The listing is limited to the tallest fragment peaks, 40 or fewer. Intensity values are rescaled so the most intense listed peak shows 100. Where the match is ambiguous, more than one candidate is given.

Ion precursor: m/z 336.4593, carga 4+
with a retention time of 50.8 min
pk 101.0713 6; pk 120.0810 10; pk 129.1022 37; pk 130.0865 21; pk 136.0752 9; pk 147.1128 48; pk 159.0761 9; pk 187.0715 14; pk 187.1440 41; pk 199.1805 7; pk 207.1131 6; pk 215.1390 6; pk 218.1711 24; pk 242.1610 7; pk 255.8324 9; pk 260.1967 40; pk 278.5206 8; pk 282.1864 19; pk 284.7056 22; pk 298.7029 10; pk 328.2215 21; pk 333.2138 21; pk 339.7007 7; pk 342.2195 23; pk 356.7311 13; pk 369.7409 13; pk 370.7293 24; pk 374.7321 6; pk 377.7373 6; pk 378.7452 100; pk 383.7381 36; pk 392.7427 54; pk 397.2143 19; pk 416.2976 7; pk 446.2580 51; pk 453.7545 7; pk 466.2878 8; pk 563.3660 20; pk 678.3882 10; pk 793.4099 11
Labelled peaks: 147.1128 [y1], 260.1967 [y2], 446.2580 [y4], 242.1610 [b4^2], 298.7029 [b5^2], 342.2195 [b6^2], 392.7427 [b7^2], 129.1022 [y1-H2O], 130.0865 [y1-NH3], 466.2878 [b4-NH3], 333.2138 [b6-H2O^2], 383.7381 [b7-H2O^2]
Leading candidate: RRLGLSTLGELK 99%
Mods: none
Elemental formula: C58H107N19O17
Calculated mass: 1341.8092 Da
Error: -0.8 ppm
Bonds covered: 7 of 11
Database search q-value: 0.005
Organism: Mus musculus

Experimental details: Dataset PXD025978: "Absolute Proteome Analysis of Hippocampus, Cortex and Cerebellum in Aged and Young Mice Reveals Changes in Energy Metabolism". Sample: Mus musculus. The digest was prepared with trypsin. Instrument = Q Exactive HF; fragmentation = HCD.